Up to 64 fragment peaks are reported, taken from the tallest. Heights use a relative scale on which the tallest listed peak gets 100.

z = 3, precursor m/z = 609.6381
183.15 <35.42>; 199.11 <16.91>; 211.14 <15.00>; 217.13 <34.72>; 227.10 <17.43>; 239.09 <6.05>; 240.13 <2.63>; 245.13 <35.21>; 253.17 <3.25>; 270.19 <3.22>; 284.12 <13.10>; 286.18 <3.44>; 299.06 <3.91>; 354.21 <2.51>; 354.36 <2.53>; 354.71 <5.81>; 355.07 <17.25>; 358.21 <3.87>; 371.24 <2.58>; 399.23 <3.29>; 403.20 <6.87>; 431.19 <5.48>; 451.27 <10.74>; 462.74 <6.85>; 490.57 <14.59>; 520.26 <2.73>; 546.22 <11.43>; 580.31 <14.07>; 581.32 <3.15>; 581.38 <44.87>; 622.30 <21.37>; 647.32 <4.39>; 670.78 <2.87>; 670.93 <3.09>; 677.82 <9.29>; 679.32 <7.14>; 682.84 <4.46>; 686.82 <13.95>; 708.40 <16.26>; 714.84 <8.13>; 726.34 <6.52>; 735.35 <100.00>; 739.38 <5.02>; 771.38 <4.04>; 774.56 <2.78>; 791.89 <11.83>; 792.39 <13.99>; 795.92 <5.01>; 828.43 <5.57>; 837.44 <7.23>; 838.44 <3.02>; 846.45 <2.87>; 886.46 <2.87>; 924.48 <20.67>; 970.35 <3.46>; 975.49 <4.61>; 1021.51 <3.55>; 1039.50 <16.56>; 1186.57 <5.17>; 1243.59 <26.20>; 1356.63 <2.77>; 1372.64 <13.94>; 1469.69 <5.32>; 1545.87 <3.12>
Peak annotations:
451.27  y3
580.31  y4
708.40  y5
354.71  y5++
837.44  y6
924.48  y7
462.74  y7++
1039.50  y8
520.26  y8++
1186.57  y9
1243.59  y10
622.30  y10++
1372.64  y11
686.82  y11++
1469.69  y12
735.35  y12++
490.57  y12+++
791.89  y13++
245.13  b2
358.21  b3
270.19  y2-H2O
677.82  y11-H2O++
726.34  y12-H2O++
217.13  a2
183.15  internal PL-CO
199.11  internal PE-CO
211.14  internal PL
227.10  internal PE
284.12  internal PEG
431.19  internal PEGF
546.22  internal PEGFD
792.39  y13++ isotope
Proposed peptide: FPLPEGFDSEKEYLR 0.99
Modifications: none
Elemental formula: C85H123N19O26
Monoisotopic mass: 1825.8887 Da
Cleavages seen: 11 of 14
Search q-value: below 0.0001
From protein: DNA polymerase III subunit alpha (dnaE, Q8KE50)
Location: 288-302
Species: Chlorobaculum tepidum
Observed mass: 1825.892 Da
Residues the ladder does not order: F1-P2, Y13-R15

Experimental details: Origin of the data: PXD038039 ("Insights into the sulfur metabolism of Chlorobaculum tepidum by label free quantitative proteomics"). organism=Chlorobaculum tepidum TLS. Experimental condition: material: whole cell lysate; time: 40 hours post incubation. The digesting enzyme was trypsin. The method of fragmentation was HCD.